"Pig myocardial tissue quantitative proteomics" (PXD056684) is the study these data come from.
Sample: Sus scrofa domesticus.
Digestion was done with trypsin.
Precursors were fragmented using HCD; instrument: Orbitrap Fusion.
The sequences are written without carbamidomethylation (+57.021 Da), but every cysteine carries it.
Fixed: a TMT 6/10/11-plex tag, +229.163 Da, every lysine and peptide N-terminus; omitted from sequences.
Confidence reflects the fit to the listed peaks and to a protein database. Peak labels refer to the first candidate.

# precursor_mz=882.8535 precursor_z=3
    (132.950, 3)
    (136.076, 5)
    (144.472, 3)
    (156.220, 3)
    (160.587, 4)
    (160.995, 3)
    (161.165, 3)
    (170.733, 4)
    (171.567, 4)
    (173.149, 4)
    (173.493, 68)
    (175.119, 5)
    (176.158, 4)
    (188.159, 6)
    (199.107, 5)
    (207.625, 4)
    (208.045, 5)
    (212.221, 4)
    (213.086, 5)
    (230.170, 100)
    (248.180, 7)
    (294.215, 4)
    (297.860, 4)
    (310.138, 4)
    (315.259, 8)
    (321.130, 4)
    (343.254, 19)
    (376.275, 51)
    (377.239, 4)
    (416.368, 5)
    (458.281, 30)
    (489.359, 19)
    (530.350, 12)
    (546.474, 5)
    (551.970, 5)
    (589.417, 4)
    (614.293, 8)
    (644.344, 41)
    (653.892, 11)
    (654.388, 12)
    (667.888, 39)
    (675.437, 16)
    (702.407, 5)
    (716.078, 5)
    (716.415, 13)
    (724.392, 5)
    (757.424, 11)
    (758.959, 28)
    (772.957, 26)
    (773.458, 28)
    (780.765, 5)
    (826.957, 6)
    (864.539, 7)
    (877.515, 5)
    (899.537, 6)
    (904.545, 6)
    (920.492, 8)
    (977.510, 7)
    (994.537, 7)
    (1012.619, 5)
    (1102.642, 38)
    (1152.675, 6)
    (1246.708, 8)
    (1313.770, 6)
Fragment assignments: cleaved tag = 230.170 | y1 = 376.275 | b4 = 644.344 | b8²⁺ = 667.888 | y7 = 1102.642 | b2 = 458.281 | b10²⁺+i = 773.458 | b10²⁺ = 772.957 | b1 = 343.254 | y2 = 489.359 | y3 = 675.437 | b9²⁺ = 716.415 | b5 = 757.424 | int. PTTQW = 614.293 | a1 = 315.259 | b6 = 920.492 | b7 = 977.510 | y5 = 904.545 | int. PT = 199.107 | immonium Y = 136.076
Sequence: IDADIYGKPIPTTQWIK
Confidence: 99%
PTMs: only the fixed ones; Elemental formula: C116[13C]12H203N24[15N]3O32; Monoisotopic mass: 2645.5401 Da; Precursor mass error: -0.5 ppm; Explained intensity: 60%; Backbone bonds with an ion: 13 of 16; Order taken from the database: A3-D4, P11-T12, T13-Q14